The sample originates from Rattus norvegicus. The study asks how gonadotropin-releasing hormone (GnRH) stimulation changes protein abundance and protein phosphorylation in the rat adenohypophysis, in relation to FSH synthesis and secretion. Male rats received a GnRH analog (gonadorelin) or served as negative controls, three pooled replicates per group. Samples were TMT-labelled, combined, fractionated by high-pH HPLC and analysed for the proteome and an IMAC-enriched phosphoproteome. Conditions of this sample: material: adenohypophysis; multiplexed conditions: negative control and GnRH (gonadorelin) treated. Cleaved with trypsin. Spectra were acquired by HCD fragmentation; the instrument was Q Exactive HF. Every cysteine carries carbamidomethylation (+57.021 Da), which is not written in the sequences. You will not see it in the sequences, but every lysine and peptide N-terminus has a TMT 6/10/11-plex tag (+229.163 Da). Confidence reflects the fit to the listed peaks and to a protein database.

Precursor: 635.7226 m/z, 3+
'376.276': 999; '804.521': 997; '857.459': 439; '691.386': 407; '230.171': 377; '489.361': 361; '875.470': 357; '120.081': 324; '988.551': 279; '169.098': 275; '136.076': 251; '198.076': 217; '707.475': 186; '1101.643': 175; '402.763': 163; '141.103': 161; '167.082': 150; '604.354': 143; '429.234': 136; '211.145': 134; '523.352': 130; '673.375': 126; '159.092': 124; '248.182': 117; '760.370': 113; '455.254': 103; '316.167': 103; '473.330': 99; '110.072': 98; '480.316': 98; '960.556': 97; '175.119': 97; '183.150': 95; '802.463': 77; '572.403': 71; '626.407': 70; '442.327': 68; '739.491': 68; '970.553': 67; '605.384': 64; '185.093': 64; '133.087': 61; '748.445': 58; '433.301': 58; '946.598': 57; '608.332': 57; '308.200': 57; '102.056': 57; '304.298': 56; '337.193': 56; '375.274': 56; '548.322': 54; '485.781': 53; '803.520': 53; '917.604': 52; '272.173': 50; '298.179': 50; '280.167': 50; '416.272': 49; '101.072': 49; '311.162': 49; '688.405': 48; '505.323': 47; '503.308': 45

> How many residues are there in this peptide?
14 residues in total.

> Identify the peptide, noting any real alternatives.
SVSTSPSILPAFLK
ID confidence: 99%
Alternative assignments: none found

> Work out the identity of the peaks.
{"immonium F": 120.081, "internal PA-CO": 141.103, "internal SP-H2O": 167.082, "internal PA": 169.098, "internal LP-CO": 183.150, "internal SP": 185.093, "internal LP": 211.145, "tag ion": 230.171, "internal PSI-H2O": 280.167, "internal PSI": 298.179, "internal PAF": 316.167, "y1": 376.276, "y5++": 402.763, "b2": 416.272, "y2": 489.361, "b3": 503.308, "b4": 604.354, "b5-H2O": 673.375, "b5": 691.386, "y4": 707.475, "y5": 804.521, "b7-H2O": 857.459, "b7": 875.470, "y6": 917.604, "a8": 960.556, "b8-H2O": 970.553, "b8": 988.551, "b9": 1101.643}